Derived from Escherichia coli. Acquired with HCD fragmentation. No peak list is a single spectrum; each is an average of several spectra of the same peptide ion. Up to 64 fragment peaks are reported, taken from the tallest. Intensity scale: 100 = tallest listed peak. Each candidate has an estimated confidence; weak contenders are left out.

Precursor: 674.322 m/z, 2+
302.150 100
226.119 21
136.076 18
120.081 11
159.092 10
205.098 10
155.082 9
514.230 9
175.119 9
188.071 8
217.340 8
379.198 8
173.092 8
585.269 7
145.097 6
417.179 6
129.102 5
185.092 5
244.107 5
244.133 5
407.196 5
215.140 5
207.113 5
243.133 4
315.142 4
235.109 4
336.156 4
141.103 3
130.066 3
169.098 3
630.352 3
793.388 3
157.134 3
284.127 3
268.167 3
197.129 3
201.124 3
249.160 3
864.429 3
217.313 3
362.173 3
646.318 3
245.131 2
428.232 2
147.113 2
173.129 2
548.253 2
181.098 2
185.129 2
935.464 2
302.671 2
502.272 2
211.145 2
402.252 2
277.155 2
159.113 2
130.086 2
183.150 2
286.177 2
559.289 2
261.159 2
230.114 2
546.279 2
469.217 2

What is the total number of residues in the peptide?
Residue count: 12.

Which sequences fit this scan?
1) ATAYIGWAPDPW | 99%

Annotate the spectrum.
136.08: imm. Y, 141.10: int AP-CO, 145.10: a(2), 155.08: b(2)-H2O, 159.09: imm. W, 169.10: int AP, 173.09: b(2), 205.10: y(1), 207.11: int AY-CO, 226.12: b(3)-H2O, 235.11: int AY, 244.11: int GW, 244.13: b(3), 249.16: int YI-CO, 277.16: int YI, 284.13: int APD, 302.15: y(2), 315.14: int GWA, 336.16: int TAY, 379.20: a(4), 407.20: b(4), 417.18: y(3), 428.23: int IGWA, 502.27: b(5)-H2O, 514.23: y(4), 559.29: b(6)-H2O, 585.27: y(5)

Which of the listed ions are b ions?
b2, b3 and b4.

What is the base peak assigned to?
The identity of the m/z 302.150 peak is y(2): the last 2 residues (PW), charge 1+.